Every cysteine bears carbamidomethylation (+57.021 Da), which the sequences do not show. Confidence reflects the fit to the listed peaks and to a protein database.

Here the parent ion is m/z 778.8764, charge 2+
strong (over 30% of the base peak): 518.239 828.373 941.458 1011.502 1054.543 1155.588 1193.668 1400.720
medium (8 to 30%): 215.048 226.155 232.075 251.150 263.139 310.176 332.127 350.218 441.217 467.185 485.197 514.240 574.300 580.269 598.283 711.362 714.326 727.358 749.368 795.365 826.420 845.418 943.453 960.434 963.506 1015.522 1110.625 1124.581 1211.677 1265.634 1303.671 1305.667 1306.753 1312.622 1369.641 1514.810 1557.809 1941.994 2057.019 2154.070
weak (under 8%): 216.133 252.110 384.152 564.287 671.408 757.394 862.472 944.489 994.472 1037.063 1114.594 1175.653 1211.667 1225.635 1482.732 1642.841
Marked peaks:
y2	310.176
b4-H2O	384.152
y3	441.217
b5-H2O	485.197
b6-H2O	598.283
b7-H2O	711.362
y5	714.326
y6	828.373
y7	941.458
y8	1054.543
y9	1155.588
y10-H2O	1265.634
Top hit: EGSQTLLNCLMYK [99%]
Modified residues: only the fixed ones
Chemical formula: C66H109N17O22S2
Calculated monoisotopic mass: 1555.7375 Da
Precursor error: +0.5 ppm
Matched intensity: 29%
Protein match: Dolichyl-diphosphooligosaccharide--protein glycosyltransferase subunit STT3A (NEMVEDRAFT_v1g180767, A7RQD2)
Residues: 639-651
Organism: Nematostella vectensis
Neutral mass: 1555.738 Da
Stretches of unproven order: E1-Q4, C9-L10, Y12-K13

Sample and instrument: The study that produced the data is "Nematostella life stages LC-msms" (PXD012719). Sample: Nematostella vectensis. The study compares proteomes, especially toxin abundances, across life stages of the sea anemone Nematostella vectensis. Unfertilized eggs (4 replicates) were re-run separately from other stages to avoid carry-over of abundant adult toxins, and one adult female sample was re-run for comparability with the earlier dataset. The proteins underwent trypsin digestion. Mass spectrometer used: Q Exactive. Fragment peaks have been charge-reduced to 1+ wherever their charge could be determined.